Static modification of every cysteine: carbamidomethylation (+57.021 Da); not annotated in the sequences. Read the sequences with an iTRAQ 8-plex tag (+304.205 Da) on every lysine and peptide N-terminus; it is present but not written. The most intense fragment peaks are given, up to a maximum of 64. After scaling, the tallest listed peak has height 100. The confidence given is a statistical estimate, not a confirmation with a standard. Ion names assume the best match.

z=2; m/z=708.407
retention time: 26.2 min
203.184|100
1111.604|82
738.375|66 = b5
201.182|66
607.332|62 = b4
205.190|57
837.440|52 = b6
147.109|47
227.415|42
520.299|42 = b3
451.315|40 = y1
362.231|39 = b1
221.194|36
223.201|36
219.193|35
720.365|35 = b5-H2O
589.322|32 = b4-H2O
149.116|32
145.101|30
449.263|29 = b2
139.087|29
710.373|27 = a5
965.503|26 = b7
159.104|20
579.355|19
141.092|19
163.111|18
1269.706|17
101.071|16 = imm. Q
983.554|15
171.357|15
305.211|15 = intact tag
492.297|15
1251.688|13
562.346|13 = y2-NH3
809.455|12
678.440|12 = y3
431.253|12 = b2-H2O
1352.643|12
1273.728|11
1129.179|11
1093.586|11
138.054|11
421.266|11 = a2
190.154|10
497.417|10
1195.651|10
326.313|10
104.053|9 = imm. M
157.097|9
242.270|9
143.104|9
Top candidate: GSASMVQK [0.99]
Mods: only the fixed ones
Chemical formula: C46[13C]14H106N16[15N]2O18S
Monoisotopic mass: 1414.8064 Da
Bonds covered: 7 of 7
Protein: CXXC motif containing zinc binding protein (CZIB, A0A8C2NRE8)
Location: 59-66
Species: Capra hircus

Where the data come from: Source species: Capra hircus. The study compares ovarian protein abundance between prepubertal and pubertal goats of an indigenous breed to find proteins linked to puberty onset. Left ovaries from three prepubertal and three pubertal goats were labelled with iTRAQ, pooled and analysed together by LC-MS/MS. Sample conditions: strain: Anhui white goat; material: ovary; itraq mix: prepubertal and pubertal ovaries. Digestion was done with trypsin. Acquisition instrument: Q Exactive HF.